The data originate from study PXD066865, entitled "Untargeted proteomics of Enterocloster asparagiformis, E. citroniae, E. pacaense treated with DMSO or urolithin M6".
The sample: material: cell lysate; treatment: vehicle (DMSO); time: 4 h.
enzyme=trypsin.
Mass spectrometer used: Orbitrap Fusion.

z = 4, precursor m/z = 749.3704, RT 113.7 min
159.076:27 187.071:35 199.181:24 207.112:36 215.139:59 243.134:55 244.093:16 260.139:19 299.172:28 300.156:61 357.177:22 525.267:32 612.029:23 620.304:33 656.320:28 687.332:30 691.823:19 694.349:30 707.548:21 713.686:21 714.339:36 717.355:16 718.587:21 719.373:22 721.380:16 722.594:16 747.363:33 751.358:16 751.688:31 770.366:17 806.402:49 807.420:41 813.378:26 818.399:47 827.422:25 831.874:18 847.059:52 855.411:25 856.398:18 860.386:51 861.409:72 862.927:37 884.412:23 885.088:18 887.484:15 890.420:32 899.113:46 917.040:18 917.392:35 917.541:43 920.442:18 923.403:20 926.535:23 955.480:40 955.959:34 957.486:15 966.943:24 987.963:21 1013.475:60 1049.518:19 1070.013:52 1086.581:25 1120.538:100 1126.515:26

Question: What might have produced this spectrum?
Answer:
* DALLENVTLDADGKIDFDDKSVTENTR [high]

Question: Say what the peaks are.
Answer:
m/z 159.08: a2
m/z 187.07: b2
m/z 215.14: internal-TL
m/z 243.13: internal-LE
m/z 244.09: internal-EN
m/z 300.16: b3
m/z 357.18: internal-LEN
m/z 525.27: y9^2
m/z 620.30: y5
m/z 656.32: b6
m/z 713.69: y19^3
m/z 719.37: y6
m/z 747.36: y20^3
m/z 770.37: y13^2
m/z 806.40: y7
m/z 818.40: y22^3
m/z 861.41: y23^3
m/z 862.93: y15^2
m/z 899.11: y24^3
m/z 920.44: y16^2
m/z 955.96: y17^2
m/z 1013.48: y18^2
m/z 1049.52: y9
m/z 1070.01: y19^2
m/z 1120.54: y20^2

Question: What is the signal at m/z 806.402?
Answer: You are looking at y7 at m/z 806.402, which corresponds to the last 7 residues (SVTENTR), charge 1+.

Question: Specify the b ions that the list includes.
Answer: b2, b3 and b6.

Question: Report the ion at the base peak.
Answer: You are looking at y20^2 at m/z 1120.538, which corresponds to the last 20 residues (TLDADGKIDFDDKSVTENTR), charge 2+.

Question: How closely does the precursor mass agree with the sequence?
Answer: Calculated m/z 749.3689 implies an error of +2.0 ppm.